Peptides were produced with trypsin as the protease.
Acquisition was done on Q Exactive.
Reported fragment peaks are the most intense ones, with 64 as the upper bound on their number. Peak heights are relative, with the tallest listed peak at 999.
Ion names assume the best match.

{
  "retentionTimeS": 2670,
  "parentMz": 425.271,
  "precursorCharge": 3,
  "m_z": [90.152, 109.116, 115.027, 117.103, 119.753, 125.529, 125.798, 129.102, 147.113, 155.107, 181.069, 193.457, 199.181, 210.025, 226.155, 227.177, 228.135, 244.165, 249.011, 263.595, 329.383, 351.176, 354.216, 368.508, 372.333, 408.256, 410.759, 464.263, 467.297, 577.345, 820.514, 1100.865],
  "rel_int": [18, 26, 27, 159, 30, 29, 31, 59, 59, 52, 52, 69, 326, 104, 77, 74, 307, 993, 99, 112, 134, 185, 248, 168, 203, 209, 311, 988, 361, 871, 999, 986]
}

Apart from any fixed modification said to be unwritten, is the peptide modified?
Nope.

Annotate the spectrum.
  129.10 y(1)-H2O
  147.11 y(1)
  226.16 y(2)-H2O
  228.14 b(2)
  244.17 y(2)
  354.22 y(6)++
  410.76 y(7)++
  464.26 int(LNHV)
  467.30 y(8)++
  820.51 y(7)

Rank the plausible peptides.
VQLILNHVIPK, probability 99%

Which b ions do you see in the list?
b2.